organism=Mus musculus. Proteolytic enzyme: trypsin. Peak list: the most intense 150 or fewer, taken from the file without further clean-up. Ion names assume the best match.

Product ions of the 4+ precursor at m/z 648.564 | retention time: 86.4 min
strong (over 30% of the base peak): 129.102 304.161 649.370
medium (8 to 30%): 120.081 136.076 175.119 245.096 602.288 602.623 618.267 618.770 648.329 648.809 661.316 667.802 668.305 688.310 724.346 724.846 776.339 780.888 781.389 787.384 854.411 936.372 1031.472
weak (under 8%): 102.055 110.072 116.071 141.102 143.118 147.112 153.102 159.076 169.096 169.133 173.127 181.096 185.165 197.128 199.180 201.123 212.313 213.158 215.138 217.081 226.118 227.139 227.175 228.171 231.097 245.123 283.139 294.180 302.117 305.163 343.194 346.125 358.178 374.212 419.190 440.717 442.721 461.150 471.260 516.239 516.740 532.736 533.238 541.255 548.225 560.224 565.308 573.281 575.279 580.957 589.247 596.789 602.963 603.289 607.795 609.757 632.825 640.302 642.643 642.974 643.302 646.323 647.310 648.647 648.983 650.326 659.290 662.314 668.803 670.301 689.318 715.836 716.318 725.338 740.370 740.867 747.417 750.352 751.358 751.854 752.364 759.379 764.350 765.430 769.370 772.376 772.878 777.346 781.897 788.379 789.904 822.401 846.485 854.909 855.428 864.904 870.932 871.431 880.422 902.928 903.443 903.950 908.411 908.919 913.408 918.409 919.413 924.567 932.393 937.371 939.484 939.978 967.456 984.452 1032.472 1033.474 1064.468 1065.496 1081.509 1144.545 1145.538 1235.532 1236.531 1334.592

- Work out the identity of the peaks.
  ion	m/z
y1 +R	175.119
y2 +E	304.161
y3 +D	419.190
y4 +E	548.225
y5 +L	661.316
y6 +D	776.339
y7 +C(+57.02)	936.372
y8 +K	1064.468
y8++	532.736
y10 +GN	1235.532
y10++	618.267
y11 +V	1334.592
y11++	667.802
y12++ +L	724.346
y13++ +I	780.888
y14++ +M(+15.99)	854.411
y15++ +P	902.928
y15+++	602.288
y19+++	750.352
b2 +VK	228.171
b3 +D	343.194
b5 +TE	573.281
b6 +D	688.310
b7 +V	787.384
b8++ +P	442.721
b9 +M(+15.99)	1031.472
b9++	516.239
b10 +I	1144.545
y10-NH3++	609.757
y11-NH3++	659.290
y12-NH3++	715.836
y13-NH3++	772.376
y14-CH4SO++	822.401
y15-CH4SO++	870.932
y18-H2O++	1065.496
b6-H2O	670.301
b7-H2O	769.370
internal VP-CO	169.133
internal LV-CO	185.165
internal VP	197.128
internal IL-CO	199.180
internal LV	213.158
internal DT	217.081
internal IL	227.175
internal TE	231.097
internal PM(+15.99)	245.096
internal DTE	346.125
internal PM(+15.99)I	358.178
internal M(+15.99)IL	374.212
internal DTED	461.150
internal PM(+15.99)IL	471.260
imm. E	102.055
y2 M+1	305.163
b9++ M+1	516.740
y8++ M+1	533.238
y15+++ M+1	602.623
y15+++ M+2	602.963
y10++ M+1	618.770
y5 M+1	662.314
y11++ M+1	668.305
y11++ M+2	668.803
b6 M+1	689.318
y12++ M+1	724.846
y13-NH3++ M+1	772.878
y6 M+1	777.346
y13++ M+1	781.389
y13++ M+2	781.897
y14++ M+1	854.909
y15-CH4SO++ M+1	871.431
y7 M+1	937.371
b9 M+1	1032.472
b9 M+2	1033.474
y10 M+1	1236.531

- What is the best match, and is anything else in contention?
  VKDTEDVPM(+15.99)ILVGNKC(+57.02)DLEDER
Match confidence: 99%